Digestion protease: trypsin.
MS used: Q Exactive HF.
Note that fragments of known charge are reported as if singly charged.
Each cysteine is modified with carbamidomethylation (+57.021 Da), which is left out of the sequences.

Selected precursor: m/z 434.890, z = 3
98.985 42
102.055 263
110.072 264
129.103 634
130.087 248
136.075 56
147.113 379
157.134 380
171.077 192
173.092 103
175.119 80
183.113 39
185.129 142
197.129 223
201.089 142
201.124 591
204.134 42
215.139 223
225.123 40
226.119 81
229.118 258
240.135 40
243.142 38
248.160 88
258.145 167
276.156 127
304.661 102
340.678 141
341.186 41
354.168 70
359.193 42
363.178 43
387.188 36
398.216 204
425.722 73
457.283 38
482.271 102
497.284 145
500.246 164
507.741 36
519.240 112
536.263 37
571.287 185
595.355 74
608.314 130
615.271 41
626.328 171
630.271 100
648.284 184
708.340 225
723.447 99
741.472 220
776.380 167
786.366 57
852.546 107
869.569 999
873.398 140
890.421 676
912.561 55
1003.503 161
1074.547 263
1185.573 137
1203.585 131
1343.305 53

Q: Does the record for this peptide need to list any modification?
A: No.

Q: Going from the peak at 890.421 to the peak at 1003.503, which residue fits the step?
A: A residue mass of 113.084, that of leucine or isoleucine (L/I), matches the observed gap of 113.082.

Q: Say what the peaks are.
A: y1 +K = 147.113; y2 +E = 276.156; y4 +NE = 519.240; y5 +E = 648.284; y6 +K = 776.380; y7 +N = 890.421; y8 +I = 1003.503; y9 +A = 1074.547; y10 +E = 1203.585; b2 +VE = 229.118; y1-H2O = 129.103; y1-NH3 = 130.087; y2-H2O = 258.145; y3-H2O = 387.188; y5-H2O = 630.271; y7-NH3 = 873.398; y10-H2O = 1185.573; a2 = 201.124; imm(E) = 102.055

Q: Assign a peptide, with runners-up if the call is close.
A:
#1 VEAINKENEEK (confidence 99%)

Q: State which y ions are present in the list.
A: y1, y2, y4, y5, y6, y7, y8, y9 and y10.

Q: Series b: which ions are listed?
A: b2.

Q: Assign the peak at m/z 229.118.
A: For m/z 229.118, the assignment is b2: the first 2 residues (VE), charge 1+.

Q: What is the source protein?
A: Fatty acid synthase subunit beta (VDGE_00631, A0A444S966), residues 1722 to 1732 (shared; other genes: 1).